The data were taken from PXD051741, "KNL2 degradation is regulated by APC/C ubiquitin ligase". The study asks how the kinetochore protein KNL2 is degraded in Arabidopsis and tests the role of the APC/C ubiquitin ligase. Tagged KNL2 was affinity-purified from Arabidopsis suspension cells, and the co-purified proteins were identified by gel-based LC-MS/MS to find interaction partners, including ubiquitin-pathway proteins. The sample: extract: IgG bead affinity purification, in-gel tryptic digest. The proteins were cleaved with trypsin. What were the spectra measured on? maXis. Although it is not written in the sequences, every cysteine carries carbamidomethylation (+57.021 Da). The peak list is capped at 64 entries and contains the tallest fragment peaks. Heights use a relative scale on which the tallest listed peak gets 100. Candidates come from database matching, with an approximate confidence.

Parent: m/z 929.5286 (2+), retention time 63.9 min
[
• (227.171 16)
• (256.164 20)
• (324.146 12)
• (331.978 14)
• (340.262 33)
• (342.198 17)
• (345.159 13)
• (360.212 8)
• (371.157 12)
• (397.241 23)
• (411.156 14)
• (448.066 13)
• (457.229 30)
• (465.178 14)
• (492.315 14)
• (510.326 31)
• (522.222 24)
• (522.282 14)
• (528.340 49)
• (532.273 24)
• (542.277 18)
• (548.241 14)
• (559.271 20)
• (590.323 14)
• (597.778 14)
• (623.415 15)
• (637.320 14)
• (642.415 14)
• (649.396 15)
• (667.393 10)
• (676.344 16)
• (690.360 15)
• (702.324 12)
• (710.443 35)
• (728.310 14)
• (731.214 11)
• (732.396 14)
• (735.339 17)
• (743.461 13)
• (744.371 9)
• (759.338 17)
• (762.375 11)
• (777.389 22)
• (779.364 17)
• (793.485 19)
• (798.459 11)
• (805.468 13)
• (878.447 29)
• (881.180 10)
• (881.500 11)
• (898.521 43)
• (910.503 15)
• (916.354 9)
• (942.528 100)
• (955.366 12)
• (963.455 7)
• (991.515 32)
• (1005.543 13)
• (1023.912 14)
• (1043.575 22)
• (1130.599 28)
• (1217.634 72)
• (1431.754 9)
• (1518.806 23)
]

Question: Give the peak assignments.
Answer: 227.171 (b2); 340.262 (b3); 510.326 (b5-H2O); 522.282 (y9^2); 528.340 (b5); 532.273 (y4); 623.415 (b6-H2O); 710.443 (b7-H2O); 732.396 (y6); 898.521 (b9-H2O); 942.528 (y8); 1043.575 (y9); 1130.599 (y10); 1217.634 (y11); 1431.754 (y13); 1518.806 (y14)

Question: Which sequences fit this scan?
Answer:
1) LLLSTLSSTPISIDEIR - 0.99

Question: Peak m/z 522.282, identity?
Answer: At m/z 522.282: y9^2, corresponding to the last 9 residues (TPISIDEIR), charge 2+.

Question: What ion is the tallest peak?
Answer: What appears at m/z 942.528 is y8, namely the last 8 residues (PISIDEIR), charge 1+.